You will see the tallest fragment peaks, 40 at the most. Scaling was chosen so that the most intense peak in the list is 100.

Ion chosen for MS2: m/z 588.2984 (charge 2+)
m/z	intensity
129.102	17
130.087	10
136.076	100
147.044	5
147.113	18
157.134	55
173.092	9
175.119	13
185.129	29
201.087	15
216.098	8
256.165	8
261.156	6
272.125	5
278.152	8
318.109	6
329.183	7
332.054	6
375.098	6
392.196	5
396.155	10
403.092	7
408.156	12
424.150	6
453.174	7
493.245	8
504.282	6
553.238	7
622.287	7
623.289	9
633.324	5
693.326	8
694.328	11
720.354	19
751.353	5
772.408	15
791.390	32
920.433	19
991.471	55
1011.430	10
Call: AIAEASEEVTR
Conf.: 0.99
Modified residues: none | Molecular formula: C48H82N14O20 | Theoretical neutral mass: 1174.5830 Da | Error: -0.6 ppm | Explained intensity: 45% | Bonds covered: 7 of 10 | From protein: Vinculin (A0A8R2M8N6) | Species: Bombyx mori | Neutral mass: 1174.582 Da
Matched peaks:
a2: 157.134
internal-AE-CO: 173.092
y1: 175.119
b2: 185.129
internal-AE: 201.087
b3: 256.165
internal-AEA: 272.125
y4: 504.282
y5: 633.324
y6: 720.354
y7: 791.390
y8: 920.433
y9: 991.471

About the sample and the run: Organism: Bombyx mori. Digestion protease: trypsin. MS2 spectra: HCD, acquired on Orbitrap Exploris 480.